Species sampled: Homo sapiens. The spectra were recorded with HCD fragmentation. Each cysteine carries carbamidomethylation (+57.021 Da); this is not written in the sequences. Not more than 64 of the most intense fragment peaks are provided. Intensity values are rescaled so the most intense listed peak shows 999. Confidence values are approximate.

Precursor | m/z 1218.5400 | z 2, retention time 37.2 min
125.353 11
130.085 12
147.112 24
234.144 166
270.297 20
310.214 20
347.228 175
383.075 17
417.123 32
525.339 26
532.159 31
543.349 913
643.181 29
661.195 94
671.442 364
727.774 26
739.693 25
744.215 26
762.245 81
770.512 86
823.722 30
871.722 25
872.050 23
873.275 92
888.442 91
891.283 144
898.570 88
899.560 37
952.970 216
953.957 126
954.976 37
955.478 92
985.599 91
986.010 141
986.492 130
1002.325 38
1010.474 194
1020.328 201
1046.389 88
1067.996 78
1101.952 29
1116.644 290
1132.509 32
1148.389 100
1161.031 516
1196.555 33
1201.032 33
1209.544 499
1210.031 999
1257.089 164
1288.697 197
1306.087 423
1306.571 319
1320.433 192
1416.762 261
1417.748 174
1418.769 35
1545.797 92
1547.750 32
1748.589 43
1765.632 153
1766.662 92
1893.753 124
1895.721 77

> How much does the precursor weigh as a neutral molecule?
2435.065 Da [(m/z − 1.00728) × 2].

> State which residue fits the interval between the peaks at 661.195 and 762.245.
That is a gap of 101.050, so it matches threonine (T) (residue mass 101.048).

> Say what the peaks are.
147.112 [y1], 234.144 [y2], 347.228 [y3], 543.349 [y5], 671.442 [y6], 770.512 [y7], 898.570 [y8], 985.599 [y9], 1116.644 [y10], 1288.697 [y12], 1416.762 [y14], 1545.797 [y15], 888.442 [y17++], 952.970 [y18++], 1010.474 [y19++], 1067.996 [y20++], 1132.509 [y21++], 1161.031 [y22++], 417.123 [b4], 532.159 [b5], 661.195 [b6], 762.245 [b7], 891.283 [b8], 1020.328 [b9], 1148.389 [b11], 1320.433 [b13], 1765.632 [b17], 1893.753 [b18], 1101.952 [b21++], 130.085 [y1-NH3], 525.339 [y5-H2O], 643.181 [b6-H2O], 873.275 [b8-H2O], 1002.325 [b9-H2O], 1748.589 [b17-NH3], 1209.544 [precursor-H2O++], 1210.031 [precursor-NH3++], 310.214 [int PVL]

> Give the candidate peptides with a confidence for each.
  DGEDDETEEGAGDMSQVKPVLSK (confidence 99%)

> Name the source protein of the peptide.
C-Jun-amino-terminal kinase-interacting protein 3 (MAPK8IP3, Q9UPT6), residues 1298 to 1320.

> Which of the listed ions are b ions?
b4, b5, b6, b7, b8, b9, b11, b13, b17, b18 and b21.